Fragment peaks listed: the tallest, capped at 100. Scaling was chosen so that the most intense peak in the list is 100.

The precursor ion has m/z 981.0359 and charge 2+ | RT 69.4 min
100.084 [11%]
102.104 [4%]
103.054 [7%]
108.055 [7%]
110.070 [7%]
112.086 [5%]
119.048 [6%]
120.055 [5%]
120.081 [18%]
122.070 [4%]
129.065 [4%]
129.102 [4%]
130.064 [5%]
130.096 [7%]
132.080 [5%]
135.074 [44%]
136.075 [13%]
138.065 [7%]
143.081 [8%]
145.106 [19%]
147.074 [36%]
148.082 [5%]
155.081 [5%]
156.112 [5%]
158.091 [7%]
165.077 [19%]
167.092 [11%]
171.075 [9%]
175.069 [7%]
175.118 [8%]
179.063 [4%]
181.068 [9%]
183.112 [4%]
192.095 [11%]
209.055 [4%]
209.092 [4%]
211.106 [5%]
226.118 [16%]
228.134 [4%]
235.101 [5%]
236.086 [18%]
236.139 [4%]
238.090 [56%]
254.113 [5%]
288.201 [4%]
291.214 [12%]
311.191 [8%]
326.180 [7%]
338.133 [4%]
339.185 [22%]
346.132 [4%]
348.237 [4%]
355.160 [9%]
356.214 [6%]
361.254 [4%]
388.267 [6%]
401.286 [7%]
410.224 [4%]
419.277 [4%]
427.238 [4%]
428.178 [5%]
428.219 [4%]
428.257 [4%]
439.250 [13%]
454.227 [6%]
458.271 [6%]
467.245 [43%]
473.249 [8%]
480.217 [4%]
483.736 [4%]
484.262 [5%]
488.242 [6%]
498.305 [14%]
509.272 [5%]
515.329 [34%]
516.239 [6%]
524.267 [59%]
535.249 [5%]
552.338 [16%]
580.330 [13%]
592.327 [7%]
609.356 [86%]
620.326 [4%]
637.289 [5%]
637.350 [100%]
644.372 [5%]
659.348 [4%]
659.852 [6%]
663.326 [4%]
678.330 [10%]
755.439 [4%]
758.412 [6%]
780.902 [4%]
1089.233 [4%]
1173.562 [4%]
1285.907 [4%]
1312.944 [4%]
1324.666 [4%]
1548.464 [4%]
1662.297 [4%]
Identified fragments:
| m/z | ion |
|---|---|
| 175.12 | y1 +R |
| 288.20 | y2 +L |
| 401.29 | y3 +L |
| 515.33 | y4 +N |
| 644.37 | y5 +E |
| 758.41 | y6 +N |
| 339.19 | b1 +[+144.1021]-H[+57.0215] |
| 467.25 | b2 +Q |
| 524.27 | b3 +G |
| 637.35 | b4 +L |
| 659.35 | b10++ |
| 780.90 | b12++ +EN |
| 158.09 | y1-NH3 |
| 498.31 | y4-NH3 |
| 620.33 | b4-NH3 |
| 311.19 | a1 |
| 439.25 | a2 |
| 609.36 | a4 |
| 355.16 | int PQE |
| 454.23 | int PQEV |
| 110.07 | H immonium |
| 112.09 | R-NH3 immonium |
| 659.85 | b10++ M+1 |
Candidate: [+144.1021]-H[+57.0215]QGLPQEVLNENLLR
Confidence: high
Close rivals: -
Formula: C82[13C]3H141N26[15N]O26
Mass error: -2.0 ppm
Explained intensity: 42%
Source protein: Alpha-S1-casein (CSN1S1, P02662)
Protein's organism: Bos taurus
Stretches of unproven order: P5-L9

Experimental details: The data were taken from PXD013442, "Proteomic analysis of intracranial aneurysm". Taxonomy: Homo sapiens. Recorded for this sample: material: brain vessel tissue; groups in itraq mix: control and three intracranial aneurysm subgroups (pooled). enzyme=trypsin. Measured on LTQ Orbitrap (HCD).